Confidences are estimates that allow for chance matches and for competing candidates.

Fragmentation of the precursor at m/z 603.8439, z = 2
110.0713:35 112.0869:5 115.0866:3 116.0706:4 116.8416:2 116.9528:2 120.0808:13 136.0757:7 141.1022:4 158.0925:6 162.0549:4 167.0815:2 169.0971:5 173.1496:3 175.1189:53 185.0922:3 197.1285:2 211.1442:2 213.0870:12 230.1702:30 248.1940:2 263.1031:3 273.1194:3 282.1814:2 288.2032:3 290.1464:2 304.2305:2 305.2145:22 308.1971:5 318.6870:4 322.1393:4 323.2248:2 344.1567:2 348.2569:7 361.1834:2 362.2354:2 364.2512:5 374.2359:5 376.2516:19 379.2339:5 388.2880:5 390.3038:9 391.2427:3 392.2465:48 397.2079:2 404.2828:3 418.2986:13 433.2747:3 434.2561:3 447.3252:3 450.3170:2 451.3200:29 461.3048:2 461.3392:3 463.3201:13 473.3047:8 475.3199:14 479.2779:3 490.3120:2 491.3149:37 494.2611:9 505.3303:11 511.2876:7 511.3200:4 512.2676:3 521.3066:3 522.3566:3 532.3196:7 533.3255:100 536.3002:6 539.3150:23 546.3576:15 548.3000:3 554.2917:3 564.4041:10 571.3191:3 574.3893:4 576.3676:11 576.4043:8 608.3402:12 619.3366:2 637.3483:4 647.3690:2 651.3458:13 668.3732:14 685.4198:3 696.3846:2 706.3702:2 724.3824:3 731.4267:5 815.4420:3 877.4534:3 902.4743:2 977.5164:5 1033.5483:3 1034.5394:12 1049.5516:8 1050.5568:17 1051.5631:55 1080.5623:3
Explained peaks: 112.0869: imm. R-NH3; 120.0808: imm. F; 158.0925: y_1-NH3; 175.1189: y_1; 273.1194: y_2-NH3; 282.1814: internal PLA; 290.1464: y_2; 305.2145: intact tag; 308.1971: internal PPL; 344.1567: y_3-NH3; 361.1834: y_3; 364.2512: a_1; 379.2339: internal PPLA; 392.2465: b_1; 397.2079: internal PLAD; 494.2611: internal PPLAD; 511.3200: a_2; 521.3066: b_2-H2O; 539.3150: b_2; 554.2917: y_5-NH3; 571.3191: y_5; 651.3458: y_6-NH3; 668.3732: y_6; 815.4420: y_7
Best match: [TMTpro]-SFPPLADR, probability 0.98
Elemental formula: C49[13C]7H88N12[15N]2O15 | Monoisotopic mass: 1205.6729 Da | Share of listed intensity explained: 28% | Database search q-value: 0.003 | Species: Homo sapiens | Residues the ladder does not order: P4-L5

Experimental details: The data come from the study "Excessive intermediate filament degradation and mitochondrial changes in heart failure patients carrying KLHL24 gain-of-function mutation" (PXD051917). The sample was taken from Homo sapiens. Cleavage enzyme: trypsin. The spectra come from Orbitrap Exploris 480, and fragmentation was by HCD.